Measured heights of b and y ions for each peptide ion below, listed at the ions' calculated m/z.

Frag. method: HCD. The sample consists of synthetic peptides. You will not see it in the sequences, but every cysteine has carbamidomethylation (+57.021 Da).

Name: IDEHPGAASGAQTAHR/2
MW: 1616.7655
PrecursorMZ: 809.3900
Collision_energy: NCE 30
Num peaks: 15
175.12 91 y(1)+
484.26 30 y(4)+
495.22 575 b(4)+
562.28 394 y(12)++
630.81 212 y(13)++
695.33 363 y(14)++
720.33 61 b(7)+
740.38 61 y(7)+
752.85 61 y(15)++
791.37 61 b(8)+
827.41 121 y(8)+
898.45 121 y(9)+
969.49 30 y(10)+
1026.51 121 y(11)+
1123.56 999 y(12)+

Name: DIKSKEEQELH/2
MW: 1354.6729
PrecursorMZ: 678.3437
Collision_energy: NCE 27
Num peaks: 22
156.08 999 y(1)+
229.12 40 b(2)+
269.16 220 y(2)+
357.21 50 b(3)+
398.20 50 y(3)+
444.25 90 b(4)+
500.24 30 y(8)++
526.26 50 y(4)+
544.27 20 b(9)++
564.29 759 y(9)++
572.34 60 b(5)+
600.81 60 b(10)++
620.83 639 y(10)++
701.38 40 b(6)+
784.35 150 y(6)+
830.43 40 b(7)+
912.44 120 y(7)+
958.48 40 b(8)+
999.47 360 y(8)+
1087.53 110 b(9)+
1127.57 80 y(9)+
1200.61 360 b(10)+

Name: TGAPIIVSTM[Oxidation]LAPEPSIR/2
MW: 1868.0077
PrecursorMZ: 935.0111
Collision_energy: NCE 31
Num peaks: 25
159.08 60 b(2)+
175.12 100 y(1)+
230.11 90 b(3)+
288.20 20 y(2)+
327.17 130 b(4)+
375.24 10 y(3)+
440.25 340 b(5)+
472.29 500 y(4)+
553.33 290 b(6)+
601.33 40 y(5)+
652.40 190 b(7)+
698.38 999 y(6)+
739.43 20 b(8)+
769.42 410 y(7)+
820.46 70 y(15)++
840.48 20 b(9)+
882.50 210 y(8)+
987.52 20 b(10)+
1029.54 110 y(9)+
1100.60 20 b(11)+
1130.59 170 y(10)+
1171.64 20 b(12)+
1217.62 460 y(11)+
1316.69 340 y(12)+
1429.77 110 y(13)+

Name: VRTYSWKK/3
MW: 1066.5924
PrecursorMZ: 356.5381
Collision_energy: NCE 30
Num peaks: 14
147.11 338 y(1)+
231.15 77 y(3)++
256.18 492 b(2)+
274.66 108 y(4)++
275.21 676 y(2)+
304.16 61 b(5)++
356.19 77 y(5)++
357.22 999 b(3)+
461.29 400 y(3)+
484.77 307 y(7)++
520.29 615 b(4)+
548.32 584 y(4)+
607.32 338 b(5)+
793.40 92 b(6)+

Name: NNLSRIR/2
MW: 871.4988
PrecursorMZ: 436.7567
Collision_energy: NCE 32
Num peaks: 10
175.12 999 y(1)+
229.09 662 b(2)+
288.20 235 y(2)+
322.71 143 y(5)++
342.18 184 b(3)+
379.74 510 y(6)++
531.34 204 y(4)+
585.31 245 b(5)+
644.42 184 y(5)+
698.39 306 b(6)+

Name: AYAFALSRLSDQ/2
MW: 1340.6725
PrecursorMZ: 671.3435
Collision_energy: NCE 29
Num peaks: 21
147.08 599 y(1)+
235.11 999 b(2)+
262.10 200 y(2)+
306.14 739 b(3)+
349.14 80 y(3)+
445.24 30 y(8)++
453.21 140 b(4)+
462.22 30 y(4)+
518.77 30 y(9)++
524.25 120 b(5)+
618.32 170 y(5)+
637.33 30 b(6)+
705.35 649 y(6)+
818.44 719 y(7)+
880.47 120 b(8)+
889.47 929 y(8)+
993.55 140 b(9)+
1036.54 629 y(9)+
1080.58 160 b(10)+
1107.58 589 y(10)+
1195.61 180 b(11)+

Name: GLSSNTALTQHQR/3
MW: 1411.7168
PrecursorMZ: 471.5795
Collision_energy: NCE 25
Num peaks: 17
171.11 150 b(2)+
175.12 20 y(1)+
258.14 30 b(3)+
303.18 40 y(2)+
335.17 20 y(5)++
391.72 20 y(6)++
427.24 40 y(7)++
440.24 50 y(3)+
477.76 90 y(8)++
534.78 130 y(9)++
568.30 50 y(4)+
578.30 170 y(10)++
621.81 999 y(11)++
669.34 130 y(5)+
782.43 100 y(6)+
853.46 60 y(7)+
954.51 20 y(8)+